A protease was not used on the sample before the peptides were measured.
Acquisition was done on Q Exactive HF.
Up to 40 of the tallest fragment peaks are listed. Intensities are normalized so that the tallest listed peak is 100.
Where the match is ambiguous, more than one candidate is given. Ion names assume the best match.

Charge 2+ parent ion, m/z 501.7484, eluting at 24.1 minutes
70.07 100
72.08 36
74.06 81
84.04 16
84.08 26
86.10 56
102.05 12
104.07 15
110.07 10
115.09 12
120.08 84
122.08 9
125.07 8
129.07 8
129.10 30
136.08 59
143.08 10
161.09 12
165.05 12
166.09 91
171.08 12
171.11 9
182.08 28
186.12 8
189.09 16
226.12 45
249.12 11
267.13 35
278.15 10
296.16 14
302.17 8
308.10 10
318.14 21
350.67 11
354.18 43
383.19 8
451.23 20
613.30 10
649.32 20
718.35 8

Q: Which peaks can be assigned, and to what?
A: 70.07 [imm P], 166.09 [y1], 120.08 [imm F], 74.06 [imm T], 226.12 [b2], 354.18 [b3], 267.13 [y2], 451.23 [b4], 649.32 [b6], 84.04 [imm Q-NH3], 189.09 [internal TS], 296.16 [internal PPT], 161.09 [internal TS-CO], 171.08 [internal TS-H2O], 249.12 [y2-H2O], 278.15 [internal PPT-H2O], 718.35 [b7-H2O], 383.19 [internal PPTS]

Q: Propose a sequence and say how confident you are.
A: PQQPPTSTF
Confidence: high